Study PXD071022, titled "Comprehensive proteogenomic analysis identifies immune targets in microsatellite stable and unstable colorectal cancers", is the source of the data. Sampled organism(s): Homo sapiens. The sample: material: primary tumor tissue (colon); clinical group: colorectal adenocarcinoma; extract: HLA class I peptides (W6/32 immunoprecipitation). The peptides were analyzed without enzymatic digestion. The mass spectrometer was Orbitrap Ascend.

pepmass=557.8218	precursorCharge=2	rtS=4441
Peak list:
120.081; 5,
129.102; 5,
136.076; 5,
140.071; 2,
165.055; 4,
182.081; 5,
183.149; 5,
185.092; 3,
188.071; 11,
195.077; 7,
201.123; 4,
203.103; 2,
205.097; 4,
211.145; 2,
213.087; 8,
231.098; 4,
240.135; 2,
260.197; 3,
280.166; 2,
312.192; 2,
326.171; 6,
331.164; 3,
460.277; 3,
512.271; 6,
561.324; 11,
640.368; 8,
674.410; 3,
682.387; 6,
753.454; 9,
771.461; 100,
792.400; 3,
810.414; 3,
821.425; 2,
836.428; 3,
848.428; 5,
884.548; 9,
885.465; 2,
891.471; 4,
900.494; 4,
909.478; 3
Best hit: ETIPLTAEKL
Probability: 99%
Other contenders: none
Modifications: none
Elemental formula: C50H87N11O17
Calculated monoisotopic mass: 1113.6281 Da
Precursor mass error: +0.8 ppm
Explained intensity: 66%
Bond coverage: 6 of 9
Protein: G1/S-specific cyclin-D1 (CCND1, P24385)
Organism: Homo sapiens
Observed mass: 1113.629 Da
Fragment annotation: 183.15 int. IP-CO, 203.10 a2, 211.15 int. IP, 213.09 b2-H2O, 231.10 b2, 260.20 y2, 312.19 int. TIP, 326.17 b3-H2O, 460.28 y4, 512.27 int. PLTAE, 561.32 y5, 640.37 int. PLTAEK, 674.41 y6, 753.45 y7-H2O, 771.46 y7, 884.55 y8